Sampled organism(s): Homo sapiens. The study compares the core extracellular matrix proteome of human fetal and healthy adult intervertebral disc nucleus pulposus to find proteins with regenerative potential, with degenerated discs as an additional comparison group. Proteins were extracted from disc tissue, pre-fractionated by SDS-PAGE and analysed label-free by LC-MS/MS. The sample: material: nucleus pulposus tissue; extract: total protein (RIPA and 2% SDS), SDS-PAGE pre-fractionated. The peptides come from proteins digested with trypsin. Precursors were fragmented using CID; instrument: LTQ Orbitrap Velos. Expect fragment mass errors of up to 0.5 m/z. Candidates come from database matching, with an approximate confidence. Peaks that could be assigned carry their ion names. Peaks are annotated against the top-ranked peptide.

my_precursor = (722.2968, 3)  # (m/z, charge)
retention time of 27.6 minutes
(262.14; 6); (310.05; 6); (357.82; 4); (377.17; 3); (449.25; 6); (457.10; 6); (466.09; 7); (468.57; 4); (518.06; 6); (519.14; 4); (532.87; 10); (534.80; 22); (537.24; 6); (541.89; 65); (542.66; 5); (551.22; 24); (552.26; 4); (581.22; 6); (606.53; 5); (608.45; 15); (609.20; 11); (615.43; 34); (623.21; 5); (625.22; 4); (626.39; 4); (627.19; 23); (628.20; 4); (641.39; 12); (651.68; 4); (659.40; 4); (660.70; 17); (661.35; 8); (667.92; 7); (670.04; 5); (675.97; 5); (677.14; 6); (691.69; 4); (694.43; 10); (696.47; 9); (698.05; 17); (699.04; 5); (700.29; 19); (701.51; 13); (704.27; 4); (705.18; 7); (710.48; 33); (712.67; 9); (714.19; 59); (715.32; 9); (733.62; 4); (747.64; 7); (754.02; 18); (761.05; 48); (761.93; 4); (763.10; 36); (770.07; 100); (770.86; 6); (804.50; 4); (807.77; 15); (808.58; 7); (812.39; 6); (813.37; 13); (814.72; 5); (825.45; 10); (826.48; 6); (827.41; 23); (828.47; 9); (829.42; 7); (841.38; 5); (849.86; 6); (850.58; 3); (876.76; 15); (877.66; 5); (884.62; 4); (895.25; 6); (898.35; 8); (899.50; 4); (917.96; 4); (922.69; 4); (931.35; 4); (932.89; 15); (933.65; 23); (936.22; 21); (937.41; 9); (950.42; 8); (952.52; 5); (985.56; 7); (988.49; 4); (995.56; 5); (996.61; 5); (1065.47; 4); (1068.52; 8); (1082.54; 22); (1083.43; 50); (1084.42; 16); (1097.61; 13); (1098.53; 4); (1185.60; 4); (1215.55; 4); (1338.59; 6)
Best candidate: not identified